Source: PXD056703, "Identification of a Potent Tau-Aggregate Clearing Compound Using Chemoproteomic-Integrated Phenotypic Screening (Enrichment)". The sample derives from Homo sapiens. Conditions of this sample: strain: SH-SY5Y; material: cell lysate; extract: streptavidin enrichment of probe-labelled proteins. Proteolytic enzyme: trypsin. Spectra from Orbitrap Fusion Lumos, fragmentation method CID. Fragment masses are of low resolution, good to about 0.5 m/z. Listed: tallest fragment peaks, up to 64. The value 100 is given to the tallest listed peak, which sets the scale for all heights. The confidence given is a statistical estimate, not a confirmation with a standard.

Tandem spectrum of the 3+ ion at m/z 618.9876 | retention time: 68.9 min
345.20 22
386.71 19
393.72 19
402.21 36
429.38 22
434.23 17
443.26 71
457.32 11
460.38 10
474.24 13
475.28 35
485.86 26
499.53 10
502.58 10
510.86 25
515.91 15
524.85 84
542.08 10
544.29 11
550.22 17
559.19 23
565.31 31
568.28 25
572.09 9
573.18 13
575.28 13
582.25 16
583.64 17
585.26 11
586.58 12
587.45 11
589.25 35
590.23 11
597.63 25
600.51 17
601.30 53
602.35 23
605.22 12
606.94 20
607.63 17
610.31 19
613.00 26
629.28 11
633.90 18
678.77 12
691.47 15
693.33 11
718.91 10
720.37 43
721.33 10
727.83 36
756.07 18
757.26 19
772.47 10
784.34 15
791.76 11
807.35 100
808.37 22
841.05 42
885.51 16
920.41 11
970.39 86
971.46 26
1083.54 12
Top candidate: VK[TMT6plex]GEEIYSMDEGIR
How sure: 0.99
Formula: C77[13C]4H132N19[15N]O27S | Calculated mass: 1853.9396 Da | Error: +0.7 ppm | Bond coverage: 11 of 13 | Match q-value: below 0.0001 | From protein: Importin-9 (IPO9, Q96P70) | Observed mass: 1853.941 Da | Order not shown by the fragments: V1-K2, G3-E4
Peak annotations:
- y3, 345.20
- b5++, 386.71
- b6++, 443.26
- b2, 457.32
- y4, 474.24
- y8++, 485.86
- b7-H2O++, 515.91
- b7++, 524.85
- b8++, 568.28
- y5, 589.25
- y5 isotope, 590.23
- y10++, 606.94
- precursor-H2O+++, 613.00
- b9++, 633.90
- y6, 720.37
- y6 isotope, 721.33
- b11++, 756.07
- b5, 772.47
- b12++, 784.34
- y7, 807.35
- y7 isotope, 808.37
- b13++, 841.05
- b6, 885.51
- y8, 970.39
- y8 isotope, 971.46
- y9, 1083.54